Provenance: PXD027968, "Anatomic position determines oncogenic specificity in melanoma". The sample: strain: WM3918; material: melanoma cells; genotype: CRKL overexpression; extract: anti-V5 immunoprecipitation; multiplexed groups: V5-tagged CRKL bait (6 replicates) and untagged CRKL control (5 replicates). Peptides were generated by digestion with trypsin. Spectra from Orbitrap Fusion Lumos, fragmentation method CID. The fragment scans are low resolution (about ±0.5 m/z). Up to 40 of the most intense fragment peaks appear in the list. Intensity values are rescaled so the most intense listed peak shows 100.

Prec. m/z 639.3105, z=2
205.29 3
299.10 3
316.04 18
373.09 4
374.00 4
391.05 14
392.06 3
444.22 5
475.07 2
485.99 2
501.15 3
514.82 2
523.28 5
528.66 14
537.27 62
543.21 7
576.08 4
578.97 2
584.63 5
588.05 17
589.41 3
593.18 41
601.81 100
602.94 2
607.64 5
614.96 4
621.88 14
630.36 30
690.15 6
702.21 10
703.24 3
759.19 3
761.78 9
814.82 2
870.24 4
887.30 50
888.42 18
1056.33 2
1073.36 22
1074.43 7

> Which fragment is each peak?
mz,ion
373.09,y3-18
374.00,y3-17
391.05,y3
392.06,y3 M+1
475.07,b2
501.15,y4-18
576.08,y5
588.05,b3
630.36,precursor-18^2
690.15,y6
702.21,b4
703.24,b4 M+1
759.19,b5
870.24,b6-17
887.30,b6
888.42,b6 M+1
1056.33,b7-17
1073.36,b7
1074.43,b7 M+1

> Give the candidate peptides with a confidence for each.
[TMT6plex]-MNINGQWEG, 99%